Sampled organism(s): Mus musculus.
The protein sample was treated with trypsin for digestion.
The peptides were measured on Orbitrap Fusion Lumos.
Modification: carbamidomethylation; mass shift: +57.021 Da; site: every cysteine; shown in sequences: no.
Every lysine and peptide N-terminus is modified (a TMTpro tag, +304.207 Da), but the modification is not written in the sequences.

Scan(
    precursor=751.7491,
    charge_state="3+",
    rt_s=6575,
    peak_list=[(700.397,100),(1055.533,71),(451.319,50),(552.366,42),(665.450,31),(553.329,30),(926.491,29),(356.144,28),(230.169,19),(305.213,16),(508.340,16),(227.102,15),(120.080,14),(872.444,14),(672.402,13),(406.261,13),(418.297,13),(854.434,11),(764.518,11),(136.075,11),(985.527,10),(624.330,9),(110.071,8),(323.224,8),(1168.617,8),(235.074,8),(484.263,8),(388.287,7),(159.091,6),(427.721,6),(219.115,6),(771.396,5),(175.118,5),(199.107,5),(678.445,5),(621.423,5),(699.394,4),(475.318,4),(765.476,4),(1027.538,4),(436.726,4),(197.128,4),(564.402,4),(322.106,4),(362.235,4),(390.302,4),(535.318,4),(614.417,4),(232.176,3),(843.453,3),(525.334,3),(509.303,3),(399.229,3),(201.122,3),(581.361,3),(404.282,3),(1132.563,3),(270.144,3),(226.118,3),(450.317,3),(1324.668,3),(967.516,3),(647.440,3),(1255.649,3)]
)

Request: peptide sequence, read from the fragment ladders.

The precursor is at m/z 751.7491, its charge is 3+, and its neutral mass is 2252.225 Da.

Start at 19.018 (water plus a proton) and follow the y series from the C-terminus:
y1 451.319: +432.301 = K(+304.21)
y2 552.366: +101.047 = T
y3 665.450: +113.084 = L/I
y4 764.518: +99.068 = V
MH+ exceeds the last y ion by 1488.71, corresponding to a stretch that the mass alone does not identify

The b ladder begins at 1.007 (a proton) and is read from the N-terminus:
b1 406.261: +405.254 = T with the terminal +304.21
b2 553.329: +147.068 = F
b3 700.397: +147.068 = F
b5 926.491: +226.094 = possibly E + P
b6 1055.533: +129.042 = E
b7 1168.617: +113.084 = L/I
b8 1255.649: +87.032 = S

From b 1255.649, y 764.518 and the neutral mass: 234.07 = possibly M(+15.99) + S

Partial sequence: TFF[gap 226.094]ELS[gap 234.07]VLTK. Each L may be isoleucine.

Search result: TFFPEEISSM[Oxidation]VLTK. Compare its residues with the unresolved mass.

PE weighs 226.095, for the gap of 226.094.
SM[Oxidation] weighs 234.067, for the gap of 234.07.
Calculated mass 2252.226 Da; observed 2252.225 Da.

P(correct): 0.99
Annotation:
m/z 120.080: imm F
m/z 199.107: internal-PE-CO
m/z 201.122: internal-IS
m/z 227.102: internal-PE
m/z 235.074: internal-SM[Oxidation]
m/z 305.213: tag ion
m/z 322.106: internal-SSM[Oxidation]
m/z 356.144: internal-PEE
m/z 406.261: b1
m/z 451.319: y1
m/z 525.334: a2
m/z 535.318: b2-H2O
m/z 552.366: y2
m/z 553.329: b2
m/z 647.440: y3-H2O
m/z 665.450: y3
m/z 672.402: a3
m/z 700.397: b3
m/z 764.518: y4
m/z 926.491: b5
m/z 1027.538: a6
m/z 1055.533: b6
m/z 1168.617: b7
m/z 1255.649: b8
m/z 1324.668: b9-H2O